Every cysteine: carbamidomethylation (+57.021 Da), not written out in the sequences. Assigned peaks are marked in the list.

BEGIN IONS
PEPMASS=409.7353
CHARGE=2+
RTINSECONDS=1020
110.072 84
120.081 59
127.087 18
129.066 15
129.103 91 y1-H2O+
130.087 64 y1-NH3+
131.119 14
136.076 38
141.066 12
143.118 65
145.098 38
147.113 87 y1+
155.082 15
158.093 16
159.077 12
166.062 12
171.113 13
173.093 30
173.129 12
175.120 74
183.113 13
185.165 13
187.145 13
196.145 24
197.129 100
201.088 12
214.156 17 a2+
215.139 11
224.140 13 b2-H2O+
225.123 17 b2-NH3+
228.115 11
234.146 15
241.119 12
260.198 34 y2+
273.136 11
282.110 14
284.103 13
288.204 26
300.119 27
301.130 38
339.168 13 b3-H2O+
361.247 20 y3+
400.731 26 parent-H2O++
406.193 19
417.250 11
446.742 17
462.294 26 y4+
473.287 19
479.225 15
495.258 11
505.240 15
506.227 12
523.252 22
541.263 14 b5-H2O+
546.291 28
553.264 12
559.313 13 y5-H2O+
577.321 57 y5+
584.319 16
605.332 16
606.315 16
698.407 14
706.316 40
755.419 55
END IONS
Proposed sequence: QLDTTLK - 0.99
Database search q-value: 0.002; Source protein: Guanine nucleotide exchange factor VAV2 (VAV2, P52735); Position in protein: 758-764; Order not shown by the fragments: Q1-L2

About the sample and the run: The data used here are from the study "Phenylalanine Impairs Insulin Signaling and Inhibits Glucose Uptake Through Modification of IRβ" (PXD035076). The sample analysed here came from Homo sapiens. Sample conditions: strain: HepG2; material: cells; genotype: ectopic expression of FLAG-tagged insulin receptor; extract: anti-FLAG immunoprecipitation of insulin receptor, on-bead trypsin digest. Enzyme used for proteolysis: trypsin. Mass spectrometer Orbitrap Fusion Lumos, fragmentation HCD.